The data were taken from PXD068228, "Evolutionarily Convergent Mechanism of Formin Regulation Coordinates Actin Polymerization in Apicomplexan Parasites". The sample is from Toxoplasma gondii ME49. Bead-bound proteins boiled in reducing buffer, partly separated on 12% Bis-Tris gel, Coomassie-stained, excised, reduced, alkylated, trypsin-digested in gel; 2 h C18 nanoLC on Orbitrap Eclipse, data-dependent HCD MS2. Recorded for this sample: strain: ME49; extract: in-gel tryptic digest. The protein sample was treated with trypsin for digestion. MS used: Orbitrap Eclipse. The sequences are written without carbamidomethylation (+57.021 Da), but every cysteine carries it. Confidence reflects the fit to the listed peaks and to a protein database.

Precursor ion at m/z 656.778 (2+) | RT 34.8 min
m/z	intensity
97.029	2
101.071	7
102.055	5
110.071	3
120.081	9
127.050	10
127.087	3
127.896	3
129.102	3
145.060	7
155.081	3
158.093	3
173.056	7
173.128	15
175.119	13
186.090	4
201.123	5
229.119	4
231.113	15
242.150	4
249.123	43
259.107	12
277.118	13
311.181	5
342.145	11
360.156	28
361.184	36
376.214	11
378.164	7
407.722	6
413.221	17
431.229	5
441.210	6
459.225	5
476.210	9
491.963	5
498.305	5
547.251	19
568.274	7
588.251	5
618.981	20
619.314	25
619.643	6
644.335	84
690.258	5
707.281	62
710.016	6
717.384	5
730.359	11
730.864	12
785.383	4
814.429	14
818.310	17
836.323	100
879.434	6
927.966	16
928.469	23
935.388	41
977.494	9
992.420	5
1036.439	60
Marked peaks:
102.06	a1
120.08	imm. F
145.06	int. DG-CO
158.09	y1-NH3
173.06	int. DG
173.13	int. TV-CO
175.12	y1
201.12	int. TV
229.12	int. VE
249.12	a2
259.11	b2-H2O
277.12	b2
360.16	b3-H2O
361.18	y3
378.16	b3
459.23	b4-H2O
476.21	y4
547.25	y5
690.26	y6-NH3
707.28	y6
818.31	y7-H2O
836.32	y7
935.39	y8
1036.44	y9
Proposed sequence: EFTVECADGER
Est. probability: 99%
Could also be: none
Matched intensity: 57%
Backbone bonds with an ion: 8 of 10
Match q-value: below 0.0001
Source protein: DNA topoisomerase 2 (TGME49_312230, S8ERM4)
Order not shown by the fragments: E1-F2, G9-E10